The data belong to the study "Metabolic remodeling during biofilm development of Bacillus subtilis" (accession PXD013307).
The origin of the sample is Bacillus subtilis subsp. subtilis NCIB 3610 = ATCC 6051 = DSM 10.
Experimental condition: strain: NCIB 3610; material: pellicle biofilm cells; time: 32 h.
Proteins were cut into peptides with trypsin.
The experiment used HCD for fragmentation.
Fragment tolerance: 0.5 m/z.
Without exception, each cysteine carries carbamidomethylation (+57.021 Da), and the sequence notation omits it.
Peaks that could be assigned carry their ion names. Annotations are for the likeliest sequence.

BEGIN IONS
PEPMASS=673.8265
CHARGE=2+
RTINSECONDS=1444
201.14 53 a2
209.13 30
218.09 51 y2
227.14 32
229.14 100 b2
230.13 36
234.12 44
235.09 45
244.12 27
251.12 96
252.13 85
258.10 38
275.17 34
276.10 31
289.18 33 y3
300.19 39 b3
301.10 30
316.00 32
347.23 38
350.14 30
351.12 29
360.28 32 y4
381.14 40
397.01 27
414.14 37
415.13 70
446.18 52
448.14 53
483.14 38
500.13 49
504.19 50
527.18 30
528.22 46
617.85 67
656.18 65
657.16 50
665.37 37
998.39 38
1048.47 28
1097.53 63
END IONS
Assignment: LDASDQEVEAAAK
Assignment confidence: probable
Modified residues: none
Matched intensity: 17%
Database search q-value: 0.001
Species: Bacillus subtilis
Residues whose order the peaks leave open: L1-D2, S4-E9, A12-K13